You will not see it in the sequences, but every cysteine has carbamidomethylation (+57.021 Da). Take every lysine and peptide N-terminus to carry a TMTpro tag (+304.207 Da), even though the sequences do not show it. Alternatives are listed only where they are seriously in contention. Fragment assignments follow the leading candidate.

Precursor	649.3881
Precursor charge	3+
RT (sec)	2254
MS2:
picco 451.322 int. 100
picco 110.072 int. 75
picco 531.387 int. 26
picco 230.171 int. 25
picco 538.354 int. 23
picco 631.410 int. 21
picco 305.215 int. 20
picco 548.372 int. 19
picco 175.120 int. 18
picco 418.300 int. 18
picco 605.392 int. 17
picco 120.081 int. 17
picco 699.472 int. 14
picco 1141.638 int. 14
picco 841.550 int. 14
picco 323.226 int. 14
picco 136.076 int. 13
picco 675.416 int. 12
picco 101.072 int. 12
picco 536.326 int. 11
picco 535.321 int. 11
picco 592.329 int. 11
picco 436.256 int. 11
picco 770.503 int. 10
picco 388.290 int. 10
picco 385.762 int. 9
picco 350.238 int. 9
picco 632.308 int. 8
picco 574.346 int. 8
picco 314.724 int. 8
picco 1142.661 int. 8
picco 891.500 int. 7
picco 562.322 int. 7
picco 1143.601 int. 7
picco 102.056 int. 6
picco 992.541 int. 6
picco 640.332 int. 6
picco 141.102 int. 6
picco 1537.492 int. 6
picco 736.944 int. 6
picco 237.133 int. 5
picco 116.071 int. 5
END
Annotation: 451.322: y1 +K; 538.354: y2 +S; 675.416: y3 +H; 891.500: y5 +SE; 992.541: y6 +T; 418.300: b1 +L; 531.387: b2 +L; 699.472: b4 +PA; 770.503: b5 +A; 841.550: b6 +A; 102.056: imm E; 110.072: imm H; 305.215: cleaved tag
Peptide matches:
* LLPAAALTSEHSK: 0.90
Modified residues: only the fixed ones
Mass error: -3.5 ppm
Backbone bonds with an ion: 10 of 12
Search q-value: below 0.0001
Protein: E3 ubiquitin-protein ligase RBBP6 (Rbbp6, P97868)
Location: 437-449
Organism: Mus musculus
Observed mass: 1945.142 Da

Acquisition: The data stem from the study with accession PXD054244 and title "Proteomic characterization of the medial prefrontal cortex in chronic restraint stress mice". This sample is of Mus musculus origin. Sample details: material: medial prefrontal cortex. The digestion used trypsin. Analysis was carried out on Orbitrap Fusion Lumos.